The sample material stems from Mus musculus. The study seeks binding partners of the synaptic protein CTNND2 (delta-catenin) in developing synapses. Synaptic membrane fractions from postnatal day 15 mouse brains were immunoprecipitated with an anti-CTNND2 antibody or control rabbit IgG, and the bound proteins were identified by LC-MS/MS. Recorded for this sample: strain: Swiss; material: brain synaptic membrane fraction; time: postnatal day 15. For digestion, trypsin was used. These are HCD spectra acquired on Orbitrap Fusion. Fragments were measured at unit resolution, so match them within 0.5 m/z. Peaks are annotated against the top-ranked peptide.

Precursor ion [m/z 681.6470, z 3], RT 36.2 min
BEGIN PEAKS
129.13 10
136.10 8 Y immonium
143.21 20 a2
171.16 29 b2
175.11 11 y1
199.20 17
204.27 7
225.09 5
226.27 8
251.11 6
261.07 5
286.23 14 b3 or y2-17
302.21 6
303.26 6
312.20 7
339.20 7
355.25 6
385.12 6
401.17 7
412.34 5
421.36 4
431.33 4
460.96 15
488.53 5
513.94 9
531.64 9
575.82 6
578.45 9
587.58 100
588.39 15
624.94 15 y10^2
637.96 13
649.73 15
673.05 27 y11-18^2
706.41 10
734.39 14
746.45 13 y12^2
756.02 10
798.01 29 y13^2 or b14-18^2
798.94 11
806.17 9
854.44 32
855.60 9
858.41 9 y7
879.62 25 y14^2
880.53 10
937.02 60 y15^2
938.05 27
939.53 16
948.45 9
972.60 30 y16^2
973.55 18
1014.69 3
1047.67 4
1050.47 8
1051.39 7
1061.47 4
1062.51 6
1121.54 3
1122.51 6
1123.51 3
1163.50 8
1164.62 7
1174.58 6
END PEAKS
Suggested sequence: VADYCENNYIQSPDKQR
Estimated probability: 0.99
Other contenders: none
PTMs: none | Molecular formula: C86H131N25O31S | Theoretical neutral mass: 2041.9164 Da | Matched intensity: 35% | Backbone bonds with an ion: 7 of 16 | Precursor neutral mass: 2041.919 Da